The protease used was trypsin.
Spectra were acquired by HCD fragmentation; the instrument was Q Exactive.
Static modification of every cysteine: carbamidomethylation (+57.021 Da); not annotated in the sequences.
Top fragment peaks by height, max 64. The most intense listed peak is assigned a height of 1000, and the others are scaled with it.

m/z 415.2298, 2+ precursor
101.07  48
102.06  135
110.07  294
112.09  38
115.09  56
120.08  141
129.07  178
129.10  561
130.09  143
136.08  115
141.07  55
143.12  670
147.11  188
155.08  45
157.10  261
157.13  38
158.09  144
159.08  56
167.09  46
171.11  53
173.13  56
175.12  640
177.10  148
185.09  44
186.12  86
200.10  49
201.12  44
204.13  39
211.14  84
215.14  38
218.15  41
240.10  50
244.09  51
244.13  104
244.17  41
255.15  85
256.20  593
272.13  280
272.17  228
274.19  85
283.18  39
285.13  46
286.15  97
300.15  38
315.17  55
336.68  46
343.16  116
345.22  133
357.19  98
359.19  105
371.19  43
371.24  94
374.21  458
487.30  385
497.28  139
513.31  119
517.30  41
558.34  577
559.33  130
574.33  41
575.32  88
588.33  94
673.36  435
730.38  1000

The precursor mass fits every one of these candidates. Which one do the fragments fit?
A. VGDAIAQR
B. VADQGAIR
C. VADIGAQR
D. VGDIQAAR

Answer: A
b and y ions that find a matching peak: 9 for A, 3 for B, 4 for C and 6 for D.

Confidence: almost certain, 99%
Explained peaks: y(1) +R at 175.12, y(3) +AQ at 374.21, y(4) +I at 487.30, y(5) +A at 558.34, y(6) +D at 673.36, y(7) +G at 730.38, b(2) +VG at 157.10, b(3) +D at 272.13, b(4) +A at 343.16, y(1)-17 at 158.09, y(2)-17 at 286.15, y(3)-17 at 357.19, a(2) at 129.10, a(3) at 244.13, a(4) at 315.17, int. AQ at 200.10, int. GDA at 244.09, int. DAI at 300.15, int. DAIA at 371.19, imm Q at 101.07, imm R-17 at 112.09